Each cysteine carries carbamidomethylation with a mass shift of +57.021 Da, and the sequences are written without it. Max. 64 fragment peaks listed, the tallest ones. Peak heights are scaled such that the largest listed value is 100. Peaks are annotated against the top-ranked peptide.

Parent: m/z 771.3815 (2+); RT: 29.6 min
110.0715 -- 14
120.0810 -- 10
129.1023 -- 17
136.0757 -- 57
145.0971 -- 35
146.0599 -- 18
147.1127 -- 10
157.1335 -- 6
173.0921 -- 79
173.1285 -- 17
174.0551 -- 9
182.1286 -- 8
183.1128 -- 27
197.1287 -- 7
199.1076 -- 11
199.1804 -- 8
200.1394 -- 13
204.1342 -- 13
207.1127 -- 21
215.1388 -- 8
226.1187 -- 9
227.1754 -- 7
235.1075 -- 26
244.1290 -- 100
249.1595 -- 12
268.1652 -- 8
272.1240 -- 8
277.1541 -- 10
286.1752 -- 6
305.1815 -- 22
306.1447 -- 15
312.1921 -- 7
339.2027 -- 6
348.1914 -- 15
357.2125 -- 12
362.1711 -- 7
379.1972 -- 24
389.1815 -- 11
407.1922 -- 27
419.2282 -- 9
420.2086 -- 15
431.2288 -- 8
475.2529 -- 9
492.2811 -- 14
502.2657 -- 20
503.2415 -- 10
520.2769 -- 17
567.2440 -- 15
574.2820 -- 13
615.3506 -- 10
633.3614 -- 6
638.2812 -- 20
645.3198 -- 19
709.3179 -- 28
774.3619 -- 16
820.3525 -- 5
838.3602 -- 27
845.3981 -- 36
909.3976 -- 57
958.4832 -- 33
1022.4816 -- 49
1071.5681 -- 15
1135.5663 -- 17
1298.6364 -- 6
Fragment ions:
| m/z | ion |
|---|---|
| 147.1127 | y1 |
| 204.1342 | y2 |
| 305.1815 | y3 |
| 420.2086 | y4 |
| 567.2440 | y5 |
| 638.2812 | y6 |
| 709.3179 | y7 |
| 838.3602 | y8 |
| 909.3976 | y9 |
| 1022.4816 | y10 |
| 1135.5663 | y11 |
| 1298.6364 | y12 |
| 173.0921 | b2 |
| 244.1290 | b3 |
| 407.1922 | b4 |
| 520.2769 | b5 |
| 633.3614 | b6 |
| 129.1023 | y1-H2O |
| 574.2820 | y6-CH4SO |
| 645.3198 | y7-CH4SO |
| 774.3619 | y8-CH4SO |
| 820.3525 | y8-H2O |
| 845.3981 | y9-CH4SO |
| 958.4832 | y10-CH4SO |
| 1071.5681 | y11-CH4SO |
| 226.1187 | b3-H2O |
| 389.1815 | b4-H2O |
| 502.2657 | b5-H2O |
| 615.3506 | b6-H2O |
| 145.0971 | a2 |
| 379.1972 | a4 |
| 492.2811 | a5 |
| 199.1804 | int LL-CO |
| 207.1127 | int AY-CO |
| 227.1754 | int LL |
| 235.1075 | int AY |
| 249.1595 | int YL-CO |
| 272.1240 | int AEA |
| 277.1541 | int YL |
| 306.1447 | int AAY |
| 348.1914 | int AYL |
| 419.2282 | int AAYL |
| 136.0757 | immonium Y |
Suggested sequence: TAAYLLAEAAM(ox)DTGK
Confidence in the match: very high, 99%
Not ruled out: none in contention
Modified residues: oxidation on M11; Calculated monoisotopic mass: 1540.7443 Da; Precursor error: +2.7 ppm; Share of listed intensity explained: 82%; Bonds covered: 13 of 14; Taxon: Coprothermobacter proteolyticus; Neutral mass: 1540.748 Da; Residues the ladder does not order: T1-A2

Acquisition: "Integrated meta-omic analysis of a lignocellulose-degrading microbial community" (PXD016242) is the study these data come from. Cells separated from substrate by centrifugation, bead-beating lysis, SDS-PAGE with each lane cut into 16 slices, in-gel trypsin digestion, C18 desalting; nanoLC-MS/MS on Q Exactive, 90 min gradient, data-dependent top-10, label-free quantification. Recorded for this sample: organism: SEM1b microbial consortium (Ruminiclostridium thermocellum, Coprothermobacter proteolyticus, Methanothermobacter thermautotrophicus and others); material: cells from culture; medium: spruce cellulose medium; time: 13 h. Proteins were proteolysed with trypsin. The instrument in this experiment was Q Exactive; ions were fragmented by HCD.